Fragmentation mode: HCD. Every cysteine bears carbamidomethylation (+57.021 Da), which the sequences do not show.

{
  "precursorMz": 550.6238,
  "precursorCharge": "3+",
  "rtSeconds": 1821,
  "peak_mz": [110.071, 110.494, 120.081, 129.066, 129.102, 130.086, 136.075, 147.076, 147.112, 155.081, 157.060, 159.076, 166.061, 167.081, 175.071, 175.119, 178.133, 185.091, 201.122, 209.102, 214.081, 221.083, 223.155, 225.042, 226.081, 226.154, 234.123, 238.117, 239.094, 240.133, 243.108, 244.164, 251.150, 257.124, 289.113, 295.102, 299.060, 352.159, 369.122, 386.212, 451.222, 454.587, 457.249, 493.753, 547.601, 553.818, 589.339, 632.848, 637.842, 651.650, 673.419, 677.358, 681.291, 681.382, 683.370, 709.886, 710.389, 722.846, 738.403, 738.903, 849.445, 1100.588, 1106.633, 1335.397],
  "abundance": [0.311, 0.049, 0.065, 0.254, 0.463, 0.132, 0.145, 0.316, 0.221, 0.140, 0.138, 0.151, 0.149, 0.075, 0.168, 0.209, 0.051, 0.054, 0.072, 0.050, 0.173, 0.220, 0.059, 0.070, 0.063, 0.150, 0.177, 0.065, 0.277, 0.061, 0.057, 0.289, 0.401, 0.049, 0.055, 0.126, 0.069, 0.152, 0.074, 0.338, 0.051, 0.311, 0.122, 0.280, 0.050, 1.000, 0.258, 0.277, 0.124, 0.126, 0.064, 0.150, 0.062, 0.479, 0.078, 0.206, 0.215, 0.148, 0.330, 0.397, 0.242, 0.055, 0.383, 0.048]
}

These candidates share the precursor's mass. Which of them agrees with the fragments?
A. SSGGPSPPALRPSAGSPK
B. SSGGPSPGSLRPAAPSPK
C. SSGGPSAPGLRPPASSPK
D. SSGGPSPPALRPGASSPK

It's C: SSGGPSAPGLRPPASSPK. Matched b and y ions: 9 for A, 9 for B, 12 for C and 9 for D.

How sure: 99%
Fragment assignments: y1 +K = 147.112, y2 +P = 244.164, y7 = 683.370, y11 = 1106.633, y11²⁺ = 553.818, y12²⁺ +A = 589.339, y13²⁺ +S = 632.848, y14²⁺ +P = 681.382, y15²⁺ +G = 709.886, y16²⁺ +G = 738.403, b2 +SS = 175.071, b4 +GG = 289.113, y1-H2O = 129.102, y1-NH3 = 130.086, y2-H2O = 226.154, b2-H2O = 157.060, b3-H2O = 214.081, a2 = 147.076, y15²⁺ isotope = 710.389, y16²⁺ isotope = 738.903